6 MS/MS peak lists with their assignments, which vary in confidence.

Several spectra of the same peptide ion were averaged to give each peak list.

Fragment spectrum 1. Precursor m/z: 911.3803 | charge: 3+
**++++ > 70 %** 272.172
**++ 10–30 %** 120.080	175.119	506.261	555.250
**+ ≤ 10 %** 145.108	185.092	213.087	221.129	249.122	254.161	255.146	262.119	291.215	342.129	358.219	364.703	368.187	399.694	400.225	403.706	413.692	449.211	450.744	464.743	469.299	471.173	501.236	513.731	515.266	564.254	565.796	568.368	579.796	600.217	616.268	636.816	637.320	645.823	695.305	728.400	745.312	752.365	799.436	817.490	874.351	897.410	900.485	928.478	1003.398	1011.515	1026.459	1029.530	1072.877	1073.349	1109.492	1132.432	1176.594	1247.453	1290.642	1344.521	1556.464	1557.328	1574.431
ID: [iTRAQ4plex]-RVS[Phospho]VC[Carbamidomethyl]AETFNPDEEEEDNDPR
Estimated confidence: 0.99
Elemental formula: C105[13C]3H167N31[15N]O47PS; From protein: cAMP-dependent protein kinase type II-alpha regulatory subunit (Prkar2a, P12367); Residues: 94-114; Order not fixed by the main ion series: R1-C5, F9-N10, N18-D19
Annotation:
175.119  y1
272.172  y2
501.236  y4
616.268  y5
745.312  y6
874.351  y7
1003.398  y8
1132.432  y9
1247.453  y10
1344.521  y11
413.692  b5++
897.410  b6
449.211  b6++
1026.459  b7
513.731  b7++
564.254  b8++
254.161  y2-H2O
255.146  y2-NH3
469.299  b3-H3PO4
568.368  b4-H3PO4
728.400  b5-H3PO4
364.703  b5-H3PO4++
799.436  b6-H3PO4
400.225  b6-H3PO4++
928.478  b7-H3PO4
464.743  b7-H3PO4++
1029.530  b8-H3PO4
1109.492  b8-H2O
515.266  b8-H3PO4++
555.250  b8-H2O++
1176.594  b9-H3PO4
1290.642  b10-H3PO4
645.823  b10-H3PO4++
185.092  int PD-CO
213.087  int PD
221.129  int TF-CO
249.122  int TF
262.119  int FN
342.129  int PDE
471.173  int PDEE
600.217  int PDEEE
120.080  immonium F
145.108  whole tag

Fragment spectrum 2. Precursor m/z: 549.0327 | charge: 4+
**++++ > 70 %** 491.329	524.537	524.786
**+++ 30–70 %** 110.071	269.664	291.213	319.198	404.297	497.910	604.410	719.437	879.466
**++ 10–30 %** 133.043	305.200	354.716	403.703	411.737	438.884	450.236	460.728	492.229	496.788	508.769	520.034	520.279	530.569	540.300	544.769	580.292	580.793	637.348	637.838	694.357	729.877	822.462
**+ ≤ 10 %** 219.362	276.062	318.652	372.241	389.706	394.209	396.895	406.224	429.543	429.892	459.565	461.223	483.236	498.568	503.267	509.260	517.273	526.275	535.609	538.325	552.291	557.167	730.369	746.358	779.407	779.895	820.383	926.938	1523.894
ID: [iTRAQ4plex]-RAPS[Phospho]VANIGSHC[Carbamidomethyl]DLSLK[iTRAQ4plex]
Estimated confidence: 0.99
Elemental formula: C84[13C]6H154N27[15N]2O30PS; From protein: Filamin-A (Flna, Q8BTM8); Residues: 2149-2165; Order not fixed by the main ion series: R1-A2, P3-S4
Annotation:
291.213  y1
404.297  y2
491.329  y3
604.410  y4
719.437  y5
879.466  y6
508.769  y7++
552.291  y8++
580.793  y9++
694.357  y11++
729.877  y12++
779.407  y13++
372.241  b2
318.652  b4++
403.703  b6++
460.728  b7++
517.273  b8++
438.884  b11+++
492.229  b12+++
530.569  b13+++
538.325  b4-H3PO4
269.664  b4-H3PO4++
319.198  b5-H3PO4++
354.716  b6-H3PO4++
822.462  b7-H3PO4
411.737  b7-H3PO4++
496.788  b9-H3PO4++
540.300  b10-H3PO4++
580.292  b10-H2O++
746.358  b13-H3PO4++
524.537  precursor-H3PO4++++
544.769  precursor-NH3++++
276.062  int C[Carbamidomethyl]D
110.071  immonium H
133.043  immonium C(cam)
461.223  b7++ M+1
524.786  precursor-H3PO4++++ M+1
730.369  y12++ M+1
779.895  y13++ M+1

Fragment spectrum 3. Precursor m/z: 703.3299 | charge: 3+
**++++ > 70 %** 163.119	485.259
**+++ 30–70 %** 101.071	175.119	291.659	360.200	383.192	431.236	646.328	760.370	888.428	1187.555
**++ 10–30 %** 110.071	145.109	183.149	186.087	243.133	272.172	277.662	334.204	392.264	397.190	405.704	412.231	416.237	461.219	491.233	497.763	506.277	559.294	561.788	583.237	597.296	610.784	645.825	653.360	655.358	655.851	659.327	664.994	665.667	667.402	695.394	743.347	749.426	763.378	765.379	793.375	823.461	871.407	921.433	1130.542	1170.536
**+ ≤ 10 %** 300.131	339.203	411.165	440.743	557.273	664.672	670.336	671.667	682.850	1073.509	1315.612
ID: [iTRAQ4plex]-RDS[Phospho]PLQGGGQQNSQAGQR
Estimated confidence: 0.99
Elemental formula: C77[13C]3H135N31[15N]O33P; From protein: Mitogen-activated protein kinase kinase kinase kinase 4 (Map4k4, P97820); Residues: 627-644; Order not fixed by the main ion series: R1-D2, P4-L5, G9-Q10, G16-Q17
Annotation:
175.119  y1
360.200  y3
431.236  y4
559.294  y5
646.328  y6
760.370  y7
888.428  y8
1073.509  y10
1130.542  y11
1187.555  y12
1315.612  y13
763.378  y15++
416.237  b2
583.237  b3
793.375  b5
397.190  b5++
921.433  b6
461.219  b6++
610.784  b10++
743.347  y7-NH3
871.407  y8-NH3
1170.536  y12-NH3
485.259  b3-H3PO4
243.133  b3-H3PO4++
291.659  b4-H3PO4++
695.394  b5-H3PO4
823.461  b6-H3PO4
412.231  b6-H3PO4++
440.743  b7-H3PO4++
497.763  b9-H3PO4++
561.788  b10-H3PO4++
682.850  b12-H3PO4++
765.379  a5
186.087  int QG
300.131  int QGGG
339.203  int PLQ
101.071  immonium Q
145.109  whole tag

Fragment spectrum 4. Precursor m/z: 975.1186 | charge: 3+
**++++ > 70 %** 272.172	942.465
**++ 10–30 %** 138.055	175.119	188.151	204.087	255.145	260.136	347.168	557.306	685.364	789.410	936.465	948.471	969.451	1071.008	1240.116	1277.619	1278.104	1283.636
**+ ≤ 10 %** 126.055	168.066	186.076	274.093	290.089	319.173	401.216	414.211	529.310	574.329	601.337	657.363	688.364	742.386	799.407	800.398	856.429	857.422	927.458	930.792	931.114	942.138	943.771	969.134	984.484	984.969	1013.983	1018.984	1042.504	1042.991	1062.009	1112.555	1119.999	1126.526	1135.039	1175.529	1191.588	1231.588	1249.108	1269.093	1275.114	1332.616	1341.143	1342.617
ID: [iTRAQ4plex]-DSPLQGGGQQNSQAGQRNS[Phospho]TSSIEPR
Estimated confidence: 0.65
Alternatives: [iTRAQ4plex]-DSPLQGGGQQNS[Phospho]QAGQRNSTSSIEPR (0.30)
From protein: Mitogen-activated protein kinase kinase kinase kinase 4 (Map4k4, P97820); Residues: 628-653
Annotation, taking the likeliest candidate:
175.119  y1
272.172  y2
401.216  y3
601.337  y5
688.364  y6
789.410  y7
1119.999  y21++
1332.616  y25++
260.136  b1
347.168  b2
557.306  b4
685.364  b5
742.386  b6
799.407  b7
856.429  b8
984.484  b9
1112.555  b10
927.458  b17++
255.145  y2-NH3
800.398  y15-H3PO4++
857.422  y16-H3PO4++
1013.983  y19-H3PO4++
1042.504  y20-H3PO4++
1071.008  y21-H3PO4++
1135.039  y22-H3PO4++
1191.588  y23-H3PO4++
1240.116  y24-H3PO4++
1018.984  b19-H3PO4++
319.173  a2
529.310  a4
657.363  a5
942.465  precursor-H3PO4+++
969.451  precursor-NH3+++
1042.991  y20-H3PO4++ M+1

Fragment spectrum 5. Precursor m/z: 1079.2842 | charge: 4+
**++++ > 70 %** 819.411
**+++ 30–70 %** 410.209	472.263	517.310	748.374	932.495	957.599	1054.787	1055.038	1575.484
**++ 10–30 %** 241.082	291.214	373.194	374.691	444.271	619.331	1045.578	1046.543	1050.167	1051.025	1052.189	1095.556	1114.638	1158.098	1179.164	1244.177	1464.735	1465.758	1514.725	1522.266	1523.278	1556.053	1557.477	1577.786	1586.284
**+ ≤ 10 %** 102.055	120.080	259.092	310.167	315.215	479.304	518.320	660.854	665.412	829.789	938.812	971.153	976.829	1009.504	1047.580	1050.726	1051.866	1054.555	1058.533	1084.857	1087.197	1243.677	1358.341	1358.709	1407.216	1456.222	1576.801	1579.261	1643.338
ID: [iTRAQ4plex]-GGNVFEALIQDDS[Phospho]EEEEEEEENRVLK[iTRAQ4plex]PAK[iTRAQ4plex]PEK[iTRAQ4plex]
Estimated confidence: 0.99
Elemental formula: C171[13C]12H294N45[15N]4O68P; From protein: ATP-binding cassette sub-family F member 1 (Abcf1, Q6P542); Residues: 126-157; Order not fixed by the main ion series: G1-N3, Q10-D12, S13-E15, E18-K26, P27-K29, P30-E31
Annotation:
291.214  y1
517.310  y3
957.599  y6
479.304  y6++
1114.638  y15++
1179.164  y16++
1243.677  y17++
1456.222  y20++
971.153  y20+++
373.194  b3
472.263  b4
619.331  b5
748.374  b6
819.411  b7
932.495  b8
1045.578  b9
1407.216  y20-H3PO4++
1464.735  y21-H3PO4++
1522.266  y22-H3PO4++
1586.284  y23-H3PO4++
444.271  a4
1054.787  precursor-H3PO4++++
241.082  int EE-H2O
259.092  int EE
102.055  immonium E
120.080  immonium F
518.320  y3 M+1
1055.038  precursor-H3PO4++++ M+1
1244.177  y17++ M+1

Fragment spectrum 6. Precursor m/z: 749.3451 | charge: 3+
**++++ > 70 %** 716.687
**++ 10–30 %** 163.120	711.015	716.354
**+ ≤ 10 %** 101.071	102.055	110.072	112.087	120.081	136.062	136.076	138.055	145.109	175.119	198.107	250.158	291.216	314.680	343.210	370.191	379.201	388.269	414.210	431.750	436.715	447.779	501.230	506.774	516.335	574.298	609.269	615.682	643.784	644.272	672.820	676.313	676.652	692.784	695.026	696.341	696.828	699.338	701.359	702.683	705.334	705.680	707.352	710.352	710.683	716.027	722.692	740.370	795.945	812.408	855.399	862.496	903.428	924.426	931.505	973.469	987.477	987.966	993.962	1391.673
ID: [iTRAQ4plex]-RGLLYDS[Phospho]SEEDEERPAR
Estimated confidence: 0.85
Alternatives: [iTRAQ4plex]-RGLLYDSS[Phospho]EEDEERPAR (0.10)
Elemental formula: C87[13C]3H145N27[15N]O37P; From protein: DNA replication licensing factor MCM2 (Mcm2, P97310); Residues: 133-149; Order not fixed by the main ion series: R1-D6, S8-E9, P15-A16
Annotation, taking the likeliest candidate:
175.119  y1
343.210  y3
250.158  y4++
314.680  y5++
379.201  y6++
436.715  y7++
501.230  y8++
609.269  y10++
862.496  b6
431.750  b6++
740.370  y6-NH3
370.191  y6-H2O++
855.399  y7-NH3
643.784  y11-H3PO4++
924.426  y16-H3PO4++
931.505  b7-H3PO4
574.298  b9-H3PO4++
1391.673  b11-H3PO4
696.341  b11-H3PO4++
903.428  b14-H3PO4++
987.477  b16-H3PO4++
716.687  precursor-H3PO4+++
102.055  immonium E
112.087  immonium R-NH3
136.076  immonium Y
145.109  whole tag
987.966  b16-H3PO4++ M+1

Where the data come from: Organism(s): Mus musculus. Spectra were acquired by HCD fragmentation.